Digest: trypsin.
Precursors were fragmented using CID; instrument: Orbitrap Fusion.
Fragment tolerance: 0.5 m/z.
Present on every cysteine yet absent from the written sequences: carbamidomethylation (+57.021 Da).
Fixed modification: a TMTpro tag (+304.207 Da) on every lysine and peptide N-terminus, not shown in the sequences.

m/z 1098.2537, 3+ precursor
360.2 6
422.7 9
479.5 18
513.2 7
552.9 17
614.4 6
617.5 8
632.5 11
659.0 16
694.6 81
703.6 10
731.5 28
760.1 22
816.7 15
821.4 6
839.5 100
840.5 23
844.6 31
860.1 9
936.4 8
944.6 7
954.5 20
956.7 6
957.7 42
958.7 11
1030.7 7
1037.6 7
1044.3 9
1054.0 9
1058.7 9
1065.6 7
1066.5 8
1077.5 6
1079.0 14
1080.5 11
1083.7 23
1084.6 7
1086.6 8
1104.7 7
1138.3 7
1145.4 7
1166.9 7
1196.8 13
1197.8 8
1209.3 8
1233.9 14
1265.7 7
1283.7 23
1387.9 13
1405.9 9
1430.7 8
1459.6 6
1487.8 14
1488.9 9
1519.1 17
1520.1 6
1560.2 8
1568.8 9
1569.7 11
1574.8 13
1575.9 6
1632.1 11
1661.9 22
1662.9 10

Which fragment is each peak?
513.2 = y_4 | 614.4 = y_5 | 839.5 = y_7 | 954.5 = y_8 | 1083.7 = y_9 | 1196.8 = y_10 | 1283.7 = y_11 | 1430.7 = y_12 | 1487.8 = y_13 | 1574.8 = y_14 | 1661.9 = y_15 | 944.6 = y_17^2 | 1030.7 = y_19^2 | 632.5 = b_3 | 731.5 = b_4 | 844.6 = b_5 | 957.7 = b_6 | 479.5 = b_6^2 | 1104.7 = b_7 | 1233.9 = b_8 | 617.5 = b_8^2 | 1405.9 = b_10 | 1519.1 = b_11 | 760.1 = b_11^2 | 1632.1 = b_12 | 860.1 = b_13^2 | 1459.6 = b_24^2 | 1560.2 = b_26^2 | 821.4 = y_7-H2O | 1065.6 = y_9-H2O | 1066.5 = y_9-NH3 | 1265.7 = y_11-H2O | 1387.9 = b_10-H2O | 703.6 = a_4 or b_10^2 | 816.7 = a_5 or b_12^2 | 840.5 = y_7 iso1 | 958.7 = b_6 iso1 | 1084.6 = y_9 iso1 | 1197.8 = y_10 iso1 | 1488.9 = y_13 iso1 | 1520.1 = b_11 iso1 | 1575.9 = y_14 iso1 | 1662.9 = y_15 iso1

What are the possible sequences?
#1 DLVVLLFETALLSSGFSLEDPQTHSNR: 99%

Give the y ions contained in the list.
y4, y5, y7, y8, y9, y10, y11, y12, y13, y14, y15, y17 and y19.